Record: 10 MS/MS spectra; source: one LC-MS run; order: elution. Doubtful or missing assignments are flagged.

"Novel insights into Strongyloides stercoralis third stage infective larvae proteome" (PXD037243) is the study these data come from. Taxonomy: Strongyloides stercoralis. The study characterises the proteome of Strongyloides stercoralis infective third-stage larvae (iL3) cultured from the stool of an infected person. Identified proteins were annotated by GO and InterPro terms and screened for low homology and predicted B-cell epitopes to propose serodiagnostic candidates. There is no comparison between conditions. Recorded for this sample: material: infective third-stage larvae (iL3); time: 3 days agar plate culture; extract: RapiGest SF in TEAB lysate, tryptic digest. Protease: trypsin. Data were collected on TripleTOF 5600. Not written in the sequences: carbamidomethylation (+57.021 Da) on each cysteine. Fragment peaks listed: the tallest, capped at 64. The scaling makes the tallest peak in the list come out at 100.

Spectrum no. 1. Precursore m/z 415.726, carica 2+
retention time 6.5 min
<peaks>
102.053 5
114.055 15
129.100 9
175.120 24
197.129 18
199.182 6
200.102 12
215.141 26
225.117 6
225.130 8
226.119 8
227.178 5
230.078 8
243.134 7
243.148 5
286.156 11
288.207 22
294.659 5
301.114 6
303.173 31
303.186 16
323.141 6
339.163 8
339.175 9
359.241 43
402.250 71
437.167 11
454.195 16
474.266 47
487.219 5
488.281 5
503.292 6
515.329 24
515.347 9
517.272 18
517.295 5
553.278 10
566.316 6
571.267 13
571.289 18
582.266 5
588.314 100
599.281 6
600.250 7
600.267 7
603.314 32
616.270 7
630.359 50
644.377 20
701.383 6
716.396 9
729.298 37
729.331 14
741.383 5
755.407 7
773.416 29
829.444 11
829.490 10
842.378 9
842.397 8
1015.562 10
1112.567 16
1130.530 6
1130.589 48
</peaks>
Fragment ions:
588.314 y(5)
474.266 y(4)
359.241 y(3)
215.141 a(2)
175.120 y(1)
288.207 y(2)
571.289 y(5)-NH3
454.195 b(4)-H2O
339.163 b(3)-H2O
243.134 b(2)
701.383 y(6)
301.114 int. NDA
294.659 y(5)^2+
102.053 a(1)
Potential peptides:
1) ELNDALR | 0.95
Chemical formula: C34H59N11O13; Calculated monoisotopic mass: 829.4294 Da; Explained intensity: 32%; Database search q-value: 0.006; Observed mass: 829.437 Da

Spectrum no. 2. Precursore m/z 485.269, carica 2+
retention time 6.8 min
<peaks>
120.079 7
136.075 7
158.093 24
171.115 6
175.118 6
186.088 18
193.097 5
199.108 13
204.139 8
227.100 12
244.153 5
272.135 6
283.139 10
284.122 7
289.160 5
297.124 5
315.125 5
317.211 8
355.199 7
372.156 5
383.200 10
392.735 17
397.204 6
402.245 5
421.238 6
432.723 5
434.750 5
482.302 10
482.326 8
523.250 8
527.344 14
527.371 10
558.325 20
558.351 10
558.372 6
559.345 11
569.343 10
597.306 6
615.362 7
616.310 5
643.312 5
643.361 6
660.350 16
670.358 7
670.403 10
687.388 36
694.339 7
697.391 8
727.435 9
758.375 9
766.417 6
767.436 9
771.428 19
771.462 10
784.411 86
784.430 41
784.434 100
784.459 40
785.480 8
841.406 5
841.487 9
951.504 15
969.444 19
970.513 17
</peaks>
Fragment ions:
158.093 y(1)-NH3
771.428 y(7)
199.108 b(2)
569.343 y(5)
482.302 y(4)
383.200 b(4)-H2O
171.115 a(2)
175.118 y(1)
434.750 y(8)^2+
Potential peptides:
1) TPTTSPLPR | 0.60
Observed mass: 968.523 Da

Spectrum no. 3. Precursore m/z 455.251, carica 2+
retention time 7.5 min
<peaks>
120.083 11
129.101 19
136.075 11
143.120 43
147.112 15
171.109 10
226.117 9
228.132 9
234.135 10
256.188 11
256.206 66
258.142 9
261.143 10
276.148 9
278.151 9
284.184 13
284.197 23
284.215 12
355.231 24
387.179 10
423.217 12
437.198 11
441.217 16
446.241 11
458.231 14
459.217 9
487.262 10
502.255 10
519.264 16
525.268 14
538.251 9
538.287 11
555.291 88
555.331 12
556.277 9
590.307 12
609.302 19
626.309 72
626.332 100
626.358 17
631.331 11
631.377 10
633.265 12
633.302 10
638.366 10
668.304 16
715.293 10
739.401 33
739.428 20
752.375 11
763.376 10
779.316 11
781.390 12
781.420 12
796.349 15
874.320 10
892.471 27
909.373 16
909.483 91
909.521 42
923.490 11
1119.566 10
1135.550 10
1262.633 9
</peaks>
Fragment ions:
909.483 p
129.101 y(1)-H2O
668.304 y(5)
147.112 y(1)
781.390 y(6)
423.217 y(3)
120.083 Imm-F
446.241 p-H2O^2+
487.262 b(4)
763.376 b(6)
258.142 y(2)-H2O
Potential peptides:
1) KLNMFEK | 0.60
Observed mass: 908.487 Da

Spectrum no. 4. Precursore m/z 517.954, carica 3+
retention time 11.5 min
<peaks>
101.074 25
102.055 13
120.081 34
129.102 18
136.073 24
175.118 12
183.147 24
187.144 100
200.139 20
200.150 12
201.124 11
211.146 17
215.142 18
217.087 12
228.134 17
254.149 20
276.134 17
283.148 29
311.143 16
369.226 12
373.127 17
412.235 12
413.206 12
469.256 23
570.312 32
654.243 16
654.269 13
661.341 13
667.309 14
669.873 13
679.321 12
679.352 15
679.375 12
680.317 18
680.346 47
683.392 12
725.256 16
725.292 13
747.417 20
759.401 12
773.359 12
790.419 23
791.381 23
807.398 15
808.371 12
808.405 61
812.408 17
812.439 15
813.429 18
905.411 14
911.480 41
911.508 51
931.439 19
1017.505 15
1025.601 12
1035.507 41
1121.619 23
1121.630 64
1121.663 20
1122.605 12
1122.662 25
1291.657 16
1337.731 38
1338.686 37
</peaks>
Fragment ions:
187.144 a(2)
911.508 y(8)
1337.731 y(12)
570.312 y(5)
469.256 y(4)
215.142 b(2)
812.439 y(7)
102.055 Imm-E
1122.605 b(11)-H2O
683.392 y(6)
412.235 y(3)
413.206 b(4)-H2O
Potential peptides:
1) TLSEPIVELTGHQK | 0.98
Chemical formula: C68H114N18O23; Calculated monoisotopic mass: 1550.8304 Da; Explained intensity: 24%; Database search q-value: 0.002; Observed mass: 1550.840 Da

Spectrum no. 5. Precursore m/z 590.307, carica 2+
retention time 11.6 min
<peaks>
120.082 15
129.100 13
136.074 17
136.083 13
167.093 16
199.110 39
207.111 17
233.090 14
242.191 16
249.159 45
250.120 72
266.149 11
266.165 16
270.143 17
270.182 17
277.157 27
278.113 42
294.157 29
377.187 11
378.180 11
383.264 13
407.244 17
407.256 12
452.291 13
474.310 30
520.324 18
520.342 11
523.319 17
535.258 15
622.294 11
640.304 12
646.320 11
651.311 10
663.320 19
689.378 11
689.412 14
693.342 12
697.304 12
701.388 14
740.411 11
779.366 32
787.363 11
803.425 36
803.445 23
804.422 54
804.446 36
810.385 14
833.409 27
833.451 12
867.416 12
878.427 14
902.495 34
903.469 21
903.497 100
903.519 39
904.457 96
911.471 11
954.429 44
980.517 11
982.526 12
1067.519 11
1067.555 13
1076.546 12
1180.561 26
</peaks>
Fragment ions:
250.120 a(2)
278.113 b(2)
803.425 y(7)
902.495 y(8)
474.310 y(4)
136.074 Imm-Y
377.187 b(3)
Potential peptides:
1) NYVDVDLVSR | 0.30
Observed mass: 1178.599 Da

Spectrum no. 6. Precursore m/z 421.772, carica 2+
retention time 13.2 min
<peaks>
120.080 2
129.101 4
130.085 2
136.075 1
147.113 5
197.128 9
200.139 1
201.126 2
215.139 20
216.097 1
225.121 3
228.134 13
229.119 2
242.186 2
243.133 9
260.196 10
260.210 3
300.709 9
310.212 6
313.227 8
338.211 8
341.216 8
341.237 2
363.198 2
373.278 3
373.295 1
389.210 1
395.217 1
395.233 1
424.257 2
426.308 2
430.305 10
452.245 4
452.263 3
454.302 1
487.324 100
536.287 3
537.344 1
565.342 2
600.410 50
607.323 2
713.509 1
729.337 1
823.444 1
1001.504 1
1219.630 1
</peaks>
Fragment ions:
487.324 y(5)
600.410 y(6)
215.139 a(2)
228.134 int. IGG
260.196 y(2)
430.305 y(4)
300.709 y(6)^2+
243.133 b(2)
341.216 int. LIGG
338.211 b(3)-H2O
147.113 y(1)
129.101 y(1)-H2O
452.245 b(5)-H2O
225.121 b(2)-H2O
373.278 y(3)
565.342 b(6)-H2O
130.085 y(1)-NH3
242.186 y(2)-H2O
395.233 b(4)-H2O
Potential peptides:
1) ELIGGLLK | 0.95
Chemical formula: C39H71N9O11; Calculated monoisotopic mass: 841.5273 Da; Explained intensity: 81%; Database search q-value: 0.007; Observed mass: 841.529 Da

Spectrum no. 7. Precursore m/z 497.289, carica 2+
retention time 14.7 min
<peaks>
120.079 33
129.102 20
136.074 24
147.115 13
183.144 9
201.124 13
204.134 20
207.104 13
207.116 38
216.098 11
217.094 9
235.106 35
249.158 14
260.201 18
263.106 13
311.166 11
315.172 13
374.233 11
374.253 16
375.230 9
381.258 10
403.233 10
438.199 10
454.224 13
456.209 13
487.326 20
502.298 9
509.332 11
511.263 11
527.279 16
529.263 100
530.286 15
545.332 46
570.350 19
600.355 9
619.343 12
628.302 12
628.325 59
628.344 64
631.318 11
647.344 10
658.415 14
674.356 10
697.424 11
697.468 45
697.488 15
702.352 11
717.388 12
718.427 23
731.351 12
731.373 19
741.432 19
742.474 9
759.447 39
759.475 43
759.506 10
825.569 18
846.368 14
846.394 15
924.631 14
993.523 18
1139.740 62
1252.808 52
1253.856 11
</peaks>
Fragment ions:
545.332 y(5)
759.475 y(7)
207.116 a(2)
235.106 b(2)
120.079 Imm-F
129.102 y(1)-H2O
260.201 y(2)
658.415 y(6)
147.115 y(1)
619.343 b(6)
375.230 y(3)
217.094 b(2)-H2O
Potential peptides:
1) SFTIGIDLK | 0.85
Chemical formula: C46H76N10O14; Calculated monoisotopic mass: 992.5542 Da; Explained intensity: 22%; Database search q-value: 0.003; Observed mass: 992.563 Da

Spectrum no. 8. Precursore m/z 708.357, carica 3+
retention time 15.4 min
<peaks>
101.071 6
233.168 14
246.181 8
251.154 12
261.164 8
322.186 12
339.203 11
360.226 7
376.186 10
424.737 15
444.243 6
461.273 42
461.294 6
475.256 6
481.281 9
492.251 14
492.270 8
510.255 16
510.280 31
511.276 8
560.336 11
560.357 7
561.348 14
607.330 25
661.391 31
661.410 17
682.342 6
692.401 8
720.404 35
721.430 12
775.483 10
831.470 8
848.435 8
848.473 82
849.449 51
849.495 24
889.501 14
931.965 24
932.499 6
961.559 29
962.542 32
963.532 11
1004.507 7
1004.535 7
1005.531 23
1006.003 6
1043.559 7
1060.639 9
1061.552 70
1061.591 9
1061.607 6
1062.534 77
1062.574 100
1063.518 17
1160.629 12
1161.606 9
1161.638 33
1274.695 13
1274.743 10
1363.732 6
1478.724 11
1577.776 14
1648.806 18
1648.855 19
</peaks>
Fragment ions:
931.965 y(17)^2+
1648.806 y(15)
233.168 a(2)
1577.776 y(14)
1478.724 y(13)
376.186 b(3)
261.164 b(2)
682.342 y(12)^2+
101.071 Imm-Q
475.256 b(4)
Potential peptides:
1) IFDVAVDARPDSATFGQWK | 0.55
Observed mass: 2122.049 Da

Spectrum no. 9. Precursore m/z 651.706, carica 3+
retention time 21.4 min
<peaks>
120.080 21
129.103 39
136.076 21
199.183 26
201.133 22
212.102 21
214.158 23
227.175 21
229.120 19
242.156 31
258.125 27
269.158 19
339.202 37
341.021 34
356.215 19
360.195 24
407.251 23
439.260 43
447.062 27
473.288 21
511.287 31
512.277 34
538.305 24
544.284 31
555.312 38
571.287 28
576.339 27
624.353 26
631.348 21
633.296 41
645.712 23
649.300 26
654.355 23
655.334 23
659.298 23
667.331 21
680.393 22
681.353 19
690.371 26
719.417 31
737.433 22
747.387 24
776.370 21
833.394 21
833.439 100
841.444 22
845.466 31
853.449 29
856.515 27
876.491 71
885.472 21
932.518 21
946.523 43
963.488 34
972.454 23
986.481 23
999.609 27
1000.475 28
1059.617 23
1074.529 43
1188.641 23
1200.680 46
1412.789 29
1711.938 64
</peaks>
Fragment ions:
1711.938 y(15)
129.103 y(1)-H2O
339.202 b(3)
845.466 y(7)
214.158 a(2)
680.393 b(6)
Potential peptides:
1) QLPIIDLLDSVDNIKEK | 0.40
2) IDGIGHIFGIKNENLRR at M+1 | 0.05
More than one peptide fits the precursor and some of the fragments.
Observed mass: 1952.096 Da

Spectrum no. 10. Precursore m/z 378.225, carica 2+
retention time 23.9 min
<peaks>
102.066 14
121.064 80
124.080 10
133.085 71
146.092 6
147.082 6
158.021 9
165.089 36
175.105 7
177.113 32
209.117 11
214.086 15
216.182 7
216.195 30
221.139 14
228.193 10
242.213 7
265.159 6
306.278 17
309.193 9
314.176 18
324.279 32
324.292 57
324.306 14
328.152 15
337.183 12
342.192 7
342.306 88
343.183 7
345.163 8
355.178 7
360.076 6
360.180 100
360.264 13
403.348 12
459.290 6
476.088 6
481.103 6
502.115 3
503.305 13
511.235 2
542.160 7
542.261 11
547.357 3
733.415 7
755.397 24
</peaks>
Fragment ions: no ion series assigned
Potential peptides: unassigned
Observed mass: 754.435 Da